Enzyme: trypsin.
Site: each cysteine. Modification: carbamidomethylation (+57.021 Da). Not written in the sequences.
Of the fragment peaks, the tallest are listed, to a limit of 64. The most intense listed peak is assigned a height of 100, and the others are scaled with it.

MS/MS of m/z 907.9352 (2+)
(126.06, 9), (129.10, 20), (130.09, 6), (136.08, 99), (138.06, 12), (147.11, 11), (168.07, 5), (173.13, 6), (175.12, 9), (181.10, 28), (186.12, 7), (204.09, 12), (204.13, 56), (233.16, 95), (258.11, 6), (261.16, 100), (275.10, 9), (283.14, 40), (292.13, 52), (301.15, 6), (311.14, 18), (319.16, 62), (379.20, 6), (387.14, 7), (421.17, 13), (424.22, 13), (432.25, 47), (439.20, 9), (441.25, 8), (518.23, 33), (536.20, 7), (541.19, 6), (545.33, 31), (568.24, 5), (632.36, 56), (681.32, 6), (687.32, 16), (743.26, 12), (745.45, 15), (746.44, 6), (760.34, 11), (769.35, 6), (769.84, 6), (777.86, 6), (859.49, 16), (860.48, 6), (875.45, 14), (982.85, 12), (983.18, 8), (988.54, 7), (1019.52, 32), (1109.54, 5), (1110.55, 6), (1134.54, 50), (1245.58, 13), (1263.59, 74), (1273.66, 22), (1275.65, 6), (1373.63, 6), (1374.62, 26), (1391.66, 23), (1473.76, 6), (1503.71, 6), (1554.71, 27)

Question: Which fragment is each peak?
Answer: 129.10 -> y_1-H2O, 130.09 -> y_1-NH3, 136.08 -> immonium Y, 147.11 -> y_1, 186.12 -> y_2-H2O, 204.13 -> y_2, 233.16 -> a_2, 258.11 -> internal QE, 261.16 -> b_2, 283.14 -> internal FY-CO, 292.13 -> internal YQ, 301.15 -> y_3-H2O, 311.14 -> internal FY, 319.16 -> y_3, 421.17 -> internal YQE, 424.22 -> b_3, 432.25 -> y_4, 439.20 -> internal FYQ, 536.20 -> internal YQED, 545.33 -> y_5, 568.24 -> internal FYQE, 632.36 -> y_6, 681.32 -> b_5, 687.32 -> y_12-H2O^2, 745.45 -> y_7, 769.35 -> y_13-NH3^2, 769.84 -> y_13-NH3^2 13C, 777.86 -> y_13^2, 859.49 -> y_8, 1019.52 -> y_9, 1134.54 -> y_10, 1245.58 -> y_11-H2O, 1263.59 -> y_11, 1373.63 -> y_12-H2O, 1374.62 -> y_12-NH3, 1391.66 -> y_12, 1554.71 -> y_13

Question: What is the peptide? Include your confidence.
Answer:
  IFYQEDCNLSLLDGK (99%)

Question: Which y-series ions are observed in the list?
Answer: y1, y2, y3, y4, y5, y6, y7, y8, y9, y10, y11, y12 and y13.